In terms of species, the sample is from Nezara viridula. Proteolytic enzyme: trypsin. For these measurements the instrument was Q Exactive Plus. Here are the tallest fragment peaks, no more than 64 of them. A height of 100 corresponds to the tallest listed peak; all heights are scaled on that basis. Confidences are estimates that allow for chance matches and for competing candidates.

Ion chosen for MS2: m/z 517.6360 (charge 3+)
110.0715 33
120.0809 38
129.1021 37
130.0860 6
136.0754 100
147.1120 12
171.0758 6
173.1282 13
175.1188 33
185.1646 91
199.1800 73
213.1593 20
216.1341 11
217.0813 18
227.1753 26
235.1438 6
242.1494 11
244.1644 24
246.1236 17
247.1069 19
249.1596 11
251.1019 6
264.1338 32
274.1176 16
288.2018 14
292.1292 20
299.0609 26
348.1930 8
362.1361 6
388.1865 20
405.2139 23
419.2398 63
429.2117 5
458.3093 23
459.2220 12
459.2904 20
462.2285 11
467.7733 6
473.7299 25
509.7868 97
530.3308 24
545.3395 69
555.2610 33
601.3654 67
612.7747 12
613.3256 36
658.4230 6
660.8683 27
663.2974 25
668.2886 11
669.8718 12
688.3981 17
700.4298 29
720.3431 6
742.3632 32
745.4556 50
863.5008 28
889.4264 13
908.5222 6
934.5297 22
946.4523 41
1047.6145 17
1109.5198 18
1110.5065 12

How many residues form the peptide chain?
It has 14 residues.

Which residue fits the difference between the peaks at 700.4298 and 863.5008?
For a gap of 163.0710, the match is tyrosine (Y), with residue mass 163.0633.

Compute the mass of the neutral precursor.
1549.886 Da, i.e. (m/z − 1.00728) × 3.

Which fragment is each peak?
[(147.1120, "y1 +K"), (244.1644, "y2 +P"), (459.2904, "y4 +SK"), (530.3308, "y5 +A"), (601.3654, "y6 +A"), (700.4298, "y7 +V"), (863.5008, "y8 +Y"), (934.5297, "y9 +A"), (467.7733, "y9(2+)"), (1047.6145, "y10 +L"), (669.8718, "y12(2+) +QY"), (213.1593, "b2 +VI"), (688.3981, "b6"), (129.1021, "y1-18"), (130.0860, "y1-17"), (660.8683, "y12-18(2+)"), (185.1646, "a2"), (242.1494, "internal VAA"), (348.1930, "internal YLA"), (405.2139, "internal IQY"), (136.0754, "immonium Y")]

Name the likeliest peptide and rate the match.
1. VIQYLAYVAASKPK	99%
Probably co-isolated: ILTDYGFEGHPFR, charge 3, m/z 517.93; its peaks: y1 175.1188, b2 227.1753, y3 419.2398, y6 742.3632, y7 889.4264, y8 946.4523